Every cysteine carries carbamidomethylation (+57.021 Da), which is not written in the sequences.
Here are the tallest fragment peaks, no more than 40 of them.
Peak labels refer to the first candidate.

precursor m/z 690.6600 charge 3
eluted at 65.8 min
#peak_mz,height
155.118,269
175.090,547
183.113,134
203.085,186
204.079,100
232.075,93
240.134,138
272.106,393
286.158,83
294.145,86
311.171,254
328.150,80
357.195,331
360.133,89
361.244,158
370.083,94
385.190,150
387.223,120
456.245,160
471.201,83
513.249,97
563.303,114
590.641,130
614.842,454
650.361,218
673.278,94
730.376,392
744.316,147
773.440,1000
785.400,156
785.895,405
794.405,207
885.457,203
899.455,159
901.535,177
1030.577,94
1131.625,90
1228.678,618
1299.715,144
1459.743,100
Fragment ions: 361.244 y(3); 563.303 y(5); 773.440 y(7); 387.223 y(7)(2+); 901.535 y(8); 1030.577 y(9); 1131.625 y(10); 1228.678 y(11); 614.842 y(11)(2+); 1299.715 y(12); 650.361 y(12)(2+); 1459.743 y(13); 730.376 y(13)(2+); 794.405 y(14)(2+); 203.085 b(2); 370.083 b(3); 785.400 y(14)-H2O(2+); 785.895 y(14)-NH3(2+); 885.457 y(16)-H3PO4(2+); 272.106 b(3)-H3PO4; 385.190 b(4)-H3PO4; 513.249 b(5)-H3PO4; 673.278 b(6)-H3PO4; 744.316 b(7)-H3PO4; 175.090 a(2); 204.079 internal CA-CO; 232.075 internal CA; 328.150 internal PTE; 360.133 internal QCA; 456.245 internal PTEK
Candidate sequences:
#1 AMS(ph)LQCAPTEKPLSDTIK, almost certain, 99%
PTMs: phosphorylation on S3 | Calculated mass: 2068.9574 Da | Error: +0.4 ppm | Share of listed intensity explained: 80% | Protein match: Neurofilament protein (NF220, Q25388) | Location: 671-688 | Precursor neutral mass: 2068.958 Da

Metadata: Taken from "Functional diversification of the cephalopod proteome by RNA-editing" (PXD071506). Species listed for the study: Homo sapiens and Doryteuthis pealeii. Enzyme: trypsin. Peptides were fragmented with HCD and the spectra were recorded on Orbitrap Exploris 480.